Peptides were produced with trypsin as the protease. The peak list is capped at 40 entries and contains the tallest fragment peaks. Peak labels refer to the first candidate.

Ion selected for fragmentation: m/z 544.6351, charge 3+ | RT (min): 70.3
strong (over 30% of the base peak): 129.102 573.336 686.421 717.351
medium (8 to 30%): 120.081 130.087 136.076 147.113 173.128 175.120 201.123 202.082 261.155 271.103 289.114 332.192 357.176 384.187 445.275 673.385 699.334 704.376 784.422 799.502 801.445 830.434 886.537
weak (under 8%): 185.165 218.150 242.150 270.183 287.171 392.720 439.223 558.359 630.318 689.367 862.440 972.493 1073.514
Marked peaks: 147.113 y1 | 218.150 y2 | 573.336 y6 | 287.171 y6^2 | 704.376 y7 | 862.440 y9 | 129.102 y1-H2O | 130.087 y1-NH3 | 201.123 y2-NH3 | 972.493 y11-H2O | 242.150 internal IGA | 270.183 internal VGI
Candidates, best first:
  MKVGIIGAGTMGQGIAK: very likely, 90%
Precursor mass error: -3.9 ppm | Explained intensity: 37% | Measured neutral mass: 1630.883 Da
Probable second peptide in the scan: SRIESGSLQDLIANK (3+, m/z 544.30): 261.155 y2 | 332.192 y3 | 445.275 y4 | 558.359 y5 | 630.318 b6 | 673.385 y6 | 717.351 b7 | 801.445 y7 | 830.434 b8